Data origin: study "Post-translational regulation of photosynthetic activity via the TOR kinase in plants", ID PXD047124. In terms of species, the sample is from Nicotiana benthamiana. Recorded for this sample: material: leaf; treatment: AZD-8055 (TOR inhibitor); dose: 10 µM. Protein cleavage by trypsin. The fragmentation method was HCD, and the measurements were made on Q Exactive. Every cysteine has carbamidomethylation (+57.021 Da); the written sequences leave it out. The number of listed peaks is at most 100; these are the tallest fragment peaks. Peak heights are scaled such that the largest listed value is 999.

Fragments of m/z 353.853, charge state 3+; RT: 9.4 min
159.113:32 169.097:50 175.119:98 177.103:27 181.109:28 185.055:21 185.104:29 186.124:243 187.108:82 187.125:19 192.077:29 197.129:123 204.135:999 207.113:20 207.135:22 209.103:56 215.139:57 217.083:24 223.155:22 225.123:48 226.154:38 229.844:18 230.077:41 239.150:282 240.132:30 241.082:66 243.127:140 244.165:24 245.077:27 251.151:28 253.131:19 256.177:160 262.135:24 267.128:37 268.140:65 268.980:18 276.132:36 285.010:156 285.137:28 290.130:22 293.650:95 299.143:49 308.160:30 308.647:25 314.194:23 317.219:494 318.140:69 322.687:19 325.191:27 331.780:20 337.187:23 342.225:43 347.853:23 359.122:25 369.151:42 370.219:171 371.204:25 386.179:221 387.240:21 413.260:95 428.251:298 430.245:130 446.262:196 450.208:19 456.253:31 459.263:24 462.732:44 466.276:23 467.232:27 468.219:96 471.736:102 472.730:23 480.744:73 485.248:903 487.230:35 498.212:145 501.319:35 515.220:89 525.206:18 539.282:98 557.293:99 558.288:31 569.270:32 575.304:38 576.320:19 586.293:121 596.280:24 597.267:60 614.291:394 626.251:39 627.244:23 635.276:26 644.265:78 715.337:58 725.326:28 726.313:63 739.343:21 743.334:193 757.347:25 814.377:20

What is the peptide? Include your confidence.
VRNDEELGK - very strong

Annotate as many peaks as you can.
mz,ion
204.135,y2
485.248,b4
317.219,y3
614.291,b5
428.251,y4-18
239.150,b2-17
186.124,y2-18
386.179,int. RND
446.262,y4
743.334,b6
370.219,b3
256.177,b2
243.127,b4^2
586.293,a5
471.736,y8-18^2
557.293,y5-18
468.219,b4-17
515.220,int. RNDE
187.108,y2-17
480.744,y8^2
726.313,b6-17
597.267,b5-17
715.337,a6
342.225,a3
230.077,int. ND
575.304,y5
159.113,y3^2
725.326,b6-18
177.103,b3-17^2
467.232,b4-18
245.077,int. DE
359.122,int. NDE
217.083,int. DE-28
596.280,b5-18
347.853,precursor-18^3

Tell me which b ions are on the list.
b2, b3, b4, b5 and b6.